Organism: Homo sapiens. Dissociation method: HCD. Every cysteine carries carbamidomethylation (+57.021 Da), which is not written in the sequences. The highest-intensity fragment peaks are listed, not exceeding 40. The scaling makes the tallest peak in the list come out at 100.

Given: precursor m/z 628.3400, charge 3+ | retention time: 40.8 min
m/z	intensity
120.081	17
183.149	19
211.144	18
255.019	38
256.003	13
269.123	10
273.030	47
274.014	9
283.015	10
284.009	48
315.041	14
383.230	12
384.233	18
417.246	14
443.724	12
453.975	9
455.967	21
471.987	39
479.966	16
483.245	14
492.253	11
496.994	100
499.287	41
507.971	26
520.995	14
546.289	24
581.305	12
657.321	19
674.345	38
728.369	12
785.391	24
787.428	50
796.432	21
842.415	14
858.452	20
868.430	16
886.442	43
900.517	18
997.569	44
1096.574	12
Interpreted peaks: imm. F at 120.081, int(PL-CO) at 183.149, int(PL) at 211.144, b2-NH3+ at 269.123, y4+ at 417.246, b8++ at 443.724, b9-H2O++ at 483.245, b9++ at 492.253, y9++ at 499.287, y5+ at 546.289, b5+ at 581.305, y6-NH3+ at 657.321, y6+ at 674.345, b6+ at 728.369, b7+ at 785.391, y7+ at 787.428, a8+ at 858.452, b8-H2O+ at 868.430, b8+ at 886.442, y8+ at 900.517, y9+ at 997.569, b10+ at 1096.574
ID: ERPPTFGTPLLQEAQAK
How sure: 99%
Formula: C84H135N23O26
Monoisotopic mass: 1881.9949 Da
Intensity explained: 51%
Bonds covered: 9 of 16
Order taken from the database: E1-T5, A14-K17